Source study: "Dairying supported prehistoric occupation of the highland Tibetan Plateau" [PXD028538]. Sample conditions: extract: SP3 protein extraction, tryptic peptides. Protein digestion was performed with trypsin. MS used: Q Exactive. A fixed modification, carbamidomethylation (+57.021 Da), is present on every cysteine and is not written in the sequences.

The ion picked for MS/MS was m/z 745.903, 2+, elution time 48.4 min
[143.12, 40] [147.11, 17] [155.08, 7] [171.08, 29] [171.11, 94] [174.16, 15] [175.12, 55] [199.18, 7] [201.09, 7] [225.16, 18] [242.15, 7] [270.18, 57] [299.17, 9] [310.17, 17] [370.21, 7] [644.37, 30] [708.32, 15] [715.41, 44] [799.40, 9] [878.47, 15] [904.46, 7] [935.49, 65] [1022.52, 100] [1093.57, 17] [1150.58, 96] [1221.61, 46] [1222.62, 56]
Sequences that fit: {"VAVAGASGYAGGELLR": 0.50, "VAVAGASGYAGGEILR": 0.50}
Peak assignments (top candidate):
mz,ion
175.12,y1+ +R
644.37,y6+
715.41,y7+ +A
878.47,y8+ +Y
935.49,y9+ +G
1022.52,y10+ +S
1093.57,y11+ +A
1150.58,y12+ +G
1221.61,y13+ +A
171.11,b2+ +VA
270.18,b3+ +V
904.46,b11+
143.12,a2+
242.15,int. AVA
299.17,int. AVAG
1222.62,y13+ iso1